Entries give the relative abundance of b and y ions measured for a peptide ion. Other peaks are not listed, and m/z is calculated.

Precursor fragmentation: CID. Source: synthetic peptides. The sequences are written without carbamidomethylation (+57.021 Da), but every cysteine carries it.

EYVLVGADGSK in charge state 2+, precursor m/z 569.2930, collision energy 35
234.14;1 (y2)
239.12;1 (y5++)
291.17;1 (y3)
293.11;4 (b2)
317.16;1 (y7++)
392.18;5 (b3)
406.19;5 (y4)
423.24;3 (y9++)
477.23;6 (y5)
504.77;1 (y10++)
505.27;5 (b4)
534.25;100 (y6)
604.33;11 (b5)
633.32;29 (y7)
661.36;1 (b6)
732.39;1 (b7)
746.40;20 (y8)
845.47;9 (y9)
847.42;1 (b8)
904.44;1 (b9)
991.47;1 (b10)
1008.54;1 (y10)

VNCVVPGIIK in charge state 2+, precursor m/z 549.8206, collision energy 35
214.12;17 (b2)
260.20;8 (y2)
264.18;1 (y5++)
313.72;1 (y6++)
374.15;44 (b3)
430.30;2 (y4)
443.26;60 (y8++)
473.22;28 (b4)
500.29;32 (y9++)
527.36;100 (y5)
572.29;27 (b5)
626.42;79 (y6)
669.34;1 (b6)
725.49;72 (y7)
726.36;20 (b7)
839.44;10 (b8)
885.52;71 (y8)
952.53;4 (b9)
999.57;1 (y9)

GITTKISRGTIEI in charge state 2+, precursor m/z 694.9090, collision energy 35
261.14;2 (y2)
272.16;4 (b3)
351.21;1 (b7++)
373.21;4 (b4)
374.23;3 (y3)
388.22;1 (y7++)
429.26;3 (b8++)
457.77;2 (b9++)
501.30;6 (b5)
508.81;13 (y9++)
532.30;3 (y5)
559.33;12 (y10++)
564.84;28 (b11++)
609.86;40 (y11++)
614.39;21 (b6)
629.36;94 (b12++)
666.40;3 (y12++)
688.40;5 (y6)
701.42;3 (b7)
775.43;64 (y7)
857.52;22 (b8)
888.51;100 (y8)
914.54;5 (b9)
1015.59;12 (b10)
1016.61;29 (y9)
1117.66;13 (y10)
1128.67;18 (b11)
1218.71;6 (y11)
1257.72;2 (b12)